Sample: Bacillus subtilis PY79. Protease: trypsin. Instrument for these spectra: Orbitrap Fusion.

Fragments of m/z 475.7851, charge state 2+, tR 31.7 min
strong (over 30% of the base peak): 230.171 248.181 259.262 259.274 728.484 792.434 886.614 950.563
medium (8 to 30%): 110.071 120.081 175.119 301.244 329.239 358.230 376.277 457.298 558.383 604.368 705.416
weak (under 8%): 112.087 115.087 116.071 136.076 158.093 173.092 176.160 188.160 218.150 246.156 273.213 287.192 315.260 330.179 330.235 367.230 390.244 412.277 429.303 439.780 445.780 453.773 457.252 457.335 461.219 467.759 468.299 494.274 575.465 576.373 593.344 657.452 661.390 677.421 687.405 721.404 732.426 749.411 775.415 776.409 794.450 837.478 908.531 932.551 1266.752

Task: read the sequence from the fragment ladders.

The precursor m/z of 475.7851 at charge 2+ translates to a neutral mass of 949.556 Da.

In the y series, reading runs from the C-terminus and begins at water plus a proton (19.018):
y1 175.119: +156.101 = R
y2 246.156: +71.037 = A
y4 494.274: +248.118 = possibly F + T (order not shown)
y5 593.344: +99.070 = V
Taking the last y ion from MH+ leaves 357.22 = possibly Q, or A + G, after taking off the terminal +229.16 (order not shown)

b ladder (N-terminus first), start = proton (1.007):
b1 287.192: +286.185 = G with the terminal +229.16
b2 358.230: +71.038 = A
b3 457.298: +99.068 = V
b4 604.368: +147.070 = F
b5 705.416: +101.048 = T
Spacing between the final b ion and MH+ minus water: 227.14 = possibly A + R, or L/I + N, or Q + V (order not shown)

The assignment is [TMT6plex]-GAVFTAR, and calculation gives its mass as 949.555 Da.

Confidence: 99%
Assigned peaks: 175.119 y1 | 246.156 y2 | 494.274 y4 | 593.344 y5 | 287.192 b1 | 358.230 b2 | 457.298 b3 | 604.368 b4 | 705.416 b5 | 158.093 y1-NH3 | 330.179 y3-NH3 | 687.405 b5-H2O | 330.235 a2 | 429.303 a3 | 576.373 a4 | 677.421 a5 | 950.563 prec | 112.087 R-NH3 immonium | 120.081 F immonium | 230.171 tag ion